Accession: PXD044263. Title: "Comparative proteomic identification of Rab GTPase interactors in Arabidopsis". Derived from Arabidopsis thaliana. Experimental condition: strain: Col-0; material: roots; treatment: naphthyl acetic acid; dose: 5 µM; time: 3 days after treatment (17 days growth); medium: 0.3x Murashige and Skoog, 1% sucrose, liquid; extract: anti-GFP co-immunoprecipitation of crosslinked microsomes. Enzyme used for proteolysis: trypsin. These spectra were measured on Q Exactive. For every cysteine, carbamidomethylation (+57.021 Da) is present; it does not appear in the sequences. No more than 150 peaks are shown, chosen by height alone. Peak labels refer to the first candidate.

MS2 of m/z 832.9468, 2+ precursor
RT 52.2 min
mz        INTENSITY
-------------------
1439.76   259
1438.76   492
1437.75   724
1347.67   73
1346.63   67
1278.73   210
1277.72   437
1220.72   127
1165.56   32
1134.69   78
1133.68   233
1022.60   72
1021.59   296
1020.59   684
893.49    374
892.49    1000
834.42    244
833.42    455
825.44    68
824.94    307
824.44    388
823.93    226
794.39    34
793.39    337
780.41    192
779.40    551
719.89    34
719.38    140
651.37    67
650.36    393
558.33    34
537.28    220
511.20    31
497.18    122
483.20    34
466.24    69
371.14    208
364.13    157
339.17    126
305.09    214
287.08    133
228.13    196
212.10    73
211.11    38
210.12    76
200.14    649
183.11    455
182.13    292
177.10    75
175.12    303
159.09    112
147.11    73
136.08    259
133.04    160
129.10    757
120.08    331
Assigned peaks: y1 = 175.12, y3 = 466.24, y4 = 537.28, y5 = 650.36, y6 = 779.40, y7 = 892.49, y8 = 1020.59, y9 = 1133.68, y10 = 1220.72, y11 = 1277.72, y12 = 1437.75, y12^2 = 719.38, b2 = 228.13, y9-H2O^2 = 558.33, b2-H2O = 210.12, b2-NH3 = 211.11, b3-NH3 = 371.14, a2 = 200.14, parent-H2O^2 = 823.93, parent-NH3^2 = 824.44, int CGS-H2O = 287.08, int CGS = 305.09, imm. C(cam) = 133.04, imm. Y = 136.08, y5 13C = 651.37, y6 13C = 780.41, parent-NH3^2 13C = 824.94, parent-NH3^2 13C2 = 825.44, y7 13C = 893.49, y8 13C = 1021.59, y9 13C = 1134.69, y11 13C = 1278.73, y12 13C = 1438.76, y12 13C2 = 1439.76
Best candidate: QVCGSLKLELAQYR
Posterior probability: 99%
Modified residues: only the fixed ones
Monoisotopic mass: 1663.8716 Da
Mass error: +4.5 ppm
Backbone bonds with an ion: 11 of 13
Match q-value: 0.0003
Source protein: ATP synthase subunit alpha, mitochondrial (ATPA, P92549)
Residues: 388-401
Observed mass: 1663.879 Da
Order not shown by the fragments: Q1-V2, Q12-Y13